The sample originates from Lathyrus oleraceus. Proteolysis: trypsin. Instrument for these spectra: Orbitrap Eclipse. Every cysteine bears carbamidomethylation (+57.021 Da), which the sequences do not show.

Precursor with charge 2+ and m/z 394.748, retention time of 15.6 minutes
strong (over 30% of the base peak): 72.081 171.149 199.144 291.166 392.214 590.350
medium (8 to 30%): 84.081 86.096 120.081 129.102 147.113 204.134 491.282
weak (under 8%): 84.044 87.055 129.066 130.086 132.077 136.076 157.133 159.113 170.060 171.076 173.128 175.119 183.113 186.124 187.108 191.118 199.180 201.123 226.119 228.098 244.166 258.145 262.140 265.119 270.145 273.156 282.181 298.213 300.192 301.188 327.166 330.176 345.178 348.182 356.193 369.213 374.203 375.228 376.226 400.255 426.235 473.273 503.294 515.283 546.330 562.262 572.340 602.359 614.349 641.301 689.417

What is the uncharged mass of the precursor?
In daltons, 787.481, from (m/z − 1.00728) × 2.

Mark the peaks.
| m/z | ion |
|---|---|
| 147.113 | y1 +K |
| 204.134 | y2 +G |
| 291.166 | y3 +S |
| 392.214 | y4 +T |
| 491.282 | y5 +V |
| 590.350 | y6 +V |
| 689.417 | y7 +V |
| 199.144 | b2 +VV |
| 298.213 | b3 +V |
| 129.102 | y1-H2O |
| 130.086 | y1-NH3 |
| 186.124 | y2-H2O |
| 187.108 | y2-NH3 |
| 273.156 | y3-H2O |
| 374.203 | y4-H2O |
| 473.273 | y5-H2O |
| 572.340 | y6-H2O |
| 171.149 | a2 |
| 173.128 | int VT-CO |
| 183.113 | int VT-H2O |
| 201.123 | int VT |
| 282.181 | int VVT-H2O |
| 300.192 | int VVT |
| 345.178 | int VTSG |
| 72.081 | V immonium |
| 84.081 | K-NH3 immonium |

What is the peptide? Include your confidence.
VVVVTSGK
Assignment confidence: 99%

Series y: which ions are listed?
y1, y2, y3, y4, y5, y6 and y7.

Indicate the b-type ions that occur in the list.
b2 and b3.

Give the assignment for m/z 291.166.
m/z 291.166 is labelled y3, which refers to the last 3 residues (SGK), charge 1+.

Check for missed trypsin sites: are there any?
Missed cleavages: none.